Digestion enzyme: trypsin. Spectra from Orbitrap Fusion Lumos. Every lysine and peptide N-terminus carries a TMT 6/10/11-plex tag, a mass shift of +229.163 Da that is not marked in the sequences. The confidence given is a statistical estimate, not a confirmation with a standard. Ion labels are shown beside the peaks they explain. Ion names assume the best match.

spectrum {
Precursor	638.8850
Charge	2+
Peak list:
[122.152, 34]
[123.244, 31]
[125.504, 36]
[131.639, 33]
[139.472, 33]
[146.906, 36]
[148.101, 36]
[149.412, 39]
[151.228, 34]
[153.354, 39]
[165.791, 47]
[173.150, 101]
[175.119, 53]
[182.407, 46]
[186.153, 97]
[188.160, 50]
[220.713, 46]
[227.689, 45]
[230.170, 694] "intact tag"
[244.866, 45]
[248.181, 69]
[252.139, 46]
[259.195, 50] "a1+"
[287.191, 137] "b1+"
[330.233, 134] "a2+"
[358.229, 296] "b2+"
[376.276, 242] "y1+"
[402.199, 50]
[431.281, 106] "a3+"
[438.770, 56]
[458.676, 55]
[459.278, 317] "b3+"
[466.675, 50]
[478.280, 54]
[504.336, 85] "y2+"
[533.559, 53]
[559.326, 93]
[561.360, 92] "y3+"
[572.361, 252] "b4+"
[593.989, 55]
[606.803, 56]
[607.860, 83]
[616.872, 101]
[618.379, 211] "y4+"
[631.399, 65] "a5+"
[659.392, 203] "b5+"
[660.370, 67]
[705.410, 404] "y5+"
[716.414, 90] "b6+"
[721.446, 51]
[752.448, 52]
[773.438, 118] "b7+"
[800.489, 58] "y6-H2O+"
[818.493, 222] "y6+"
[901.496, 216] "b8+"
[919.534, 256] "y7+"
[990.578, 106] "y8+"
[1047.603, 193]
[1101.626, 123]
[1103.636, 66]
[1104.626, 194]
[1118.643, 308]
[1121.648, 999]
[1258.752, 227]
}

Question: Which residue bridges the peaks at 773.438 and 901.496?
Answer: The spacing comes out at 128.058. That corresponds to glutamine (Q), residue mass 128.059.

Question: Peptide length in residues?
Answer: A total of 9 residues.

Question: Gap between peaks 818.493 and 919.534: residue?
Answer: The match is threonine (T): gap 101.041, residue mass 101.048.

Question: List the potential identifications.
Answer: {"GATLSGGQK": "firm, 99%"}

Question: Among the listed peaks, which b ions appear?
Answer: b1, b2, b3, b4, b5, b6, b7 and b8.

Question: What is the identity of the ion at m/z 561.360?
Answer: m/z 561.360 is assigned as y3+, that is, the last 3 residues (GQK), charge 1+.

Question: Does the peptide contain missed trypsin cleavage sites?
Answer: No, none.

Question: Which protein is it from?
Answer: Multidrug resistance-associated protein 4 (Abcc4, B8K1W7), residues 533 to 541 (not unique: other genes encoding it, 2).